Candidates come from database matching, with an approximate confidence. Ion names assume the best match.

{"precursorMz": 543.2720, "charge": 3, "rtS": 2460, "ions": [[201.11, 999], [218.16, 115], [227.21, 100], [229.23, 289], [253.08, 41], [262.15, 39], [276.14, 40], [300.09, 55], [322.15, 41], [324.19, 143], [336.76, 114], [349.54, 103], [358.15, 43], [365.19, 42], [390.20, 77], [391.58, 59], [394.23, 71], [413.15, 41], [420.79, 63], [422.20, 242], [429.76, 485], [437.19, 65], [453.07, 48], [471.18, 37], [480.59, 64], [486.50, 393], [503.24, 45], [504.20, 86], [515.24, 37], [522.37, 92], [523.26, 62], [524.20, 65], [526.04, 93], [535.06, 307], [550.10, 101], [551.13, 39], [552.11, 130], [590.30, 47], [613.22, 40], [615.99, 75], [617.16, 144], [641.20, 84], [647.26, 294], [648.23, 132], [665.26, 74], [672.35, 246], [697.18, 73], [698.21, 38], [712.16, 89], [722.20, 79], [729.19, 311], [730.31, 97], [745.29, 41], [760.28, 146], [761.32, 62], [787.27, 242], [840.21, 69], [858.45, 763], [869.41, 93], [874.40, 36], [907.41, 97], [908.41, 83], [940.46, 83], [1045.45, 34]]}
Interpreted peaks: 262.15 -> y2 +SR, 390.20 -> y3 +Q, 503.24 -> y4 +L, 590.30 -> y5 +S, 647.26 -> y6 +G, 324.19 -> y6++, 760.28 -> y7 +I, 907.41 -> y8 +F, 615.99 -> y10++ +WH, 729.19 -> y12++ +PE, 486.50 -> y12+++, 648.23 -> y6 M+1, 761.32 -> y7 M+1
Candidate: GNPEWHFIGSLQSR, probability 0.99
Precursor mass error: +2.4 ppm | Share of listed intensity explained: 22% | Bond coverage: 9 of 13 | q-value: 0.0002 | Species: Bacillus subtilis | Precursor neutral mass: 1626.794 Da

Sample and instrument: This one is from Bacillus subtilis subsp. subtilis NCIB 3610 = ATCC 6051 = DSM 10. Recorded for this sample: strain: NCIB 3610; material: pellicle biofilm cells; time: 32 h. Enzyme used for proteolysis: trypsin. Fragmentation was done with HCD. Fragment tolerance: 0.5 m/z.